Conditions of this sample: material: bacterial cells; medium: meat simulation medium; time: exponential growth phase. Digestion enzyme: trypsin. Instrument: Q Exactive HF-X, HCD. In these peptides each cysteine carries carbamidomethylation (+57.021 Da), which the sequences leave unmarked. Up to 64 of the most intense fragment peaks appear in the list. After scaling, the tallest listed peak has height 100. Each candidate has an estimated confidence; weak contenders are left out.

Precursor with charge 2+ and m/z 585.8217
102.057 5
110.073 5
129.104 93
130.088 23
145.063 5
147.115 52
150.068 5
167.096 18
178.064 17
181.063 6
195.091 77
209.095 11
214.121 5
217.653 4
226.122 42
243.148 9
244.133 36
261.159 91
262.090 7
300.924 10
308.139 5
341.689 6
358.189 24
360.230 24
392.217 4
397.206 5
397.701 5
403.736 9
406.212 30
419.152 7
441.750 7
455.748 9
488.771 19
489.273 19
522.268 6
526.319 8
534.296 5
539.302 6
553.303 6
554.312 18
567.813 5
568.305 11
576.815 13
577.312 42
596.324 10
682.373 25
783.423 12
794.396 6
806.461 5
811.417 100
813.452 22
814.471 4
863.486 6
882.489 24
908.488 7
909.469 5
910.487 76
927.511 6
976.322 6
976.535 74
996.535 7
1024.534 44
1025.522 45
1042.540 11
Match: GSGRPVQEVNK - almost certain
Molecular formula: C48H83N17O17
Precursor mass error: +11.6 ppm
Explained intensity: 64%
Bonds covered: 7 of 10
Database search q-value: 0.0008
From protein: Signal recognition particle protein (ffh, A0A1D2K7G6)
Organism: Brochothrix thermosphacta
Neutral mass: 1169.629 Da
Specificity: one end was not made by the enzyme
Fragment assignments: 102.057 = imm(E), 129.104 = y1-H2O, 130.088 = y1-NH3, 145.063 = b2, 147.115 = y1, 214.121 = VN internal, 243.148 = y2-H2O, 244.133 = y2-NH3, 261.159 = y2, 341.689 = b7++, 358.189 = b4, 360.230 = y3, 397.206 = b8-H2O++, 397.701 = b8-NH3++, 406.212 = b8++, 455.748 = b9++, 489.273 = y4, 526.319 = a6, 553.303 = PVQEV internal, 554.312 = b6, 576.815 = p-H2O++, 577.312 = p-NH3++, 682.373 = b7, 783.423 = a8, 794.396 = b8-NH3, 811.417 = b8, 813.452 = y7, 882.489 = a9, 910.487 = b9, 996.535 = a10, 1024.534 = b10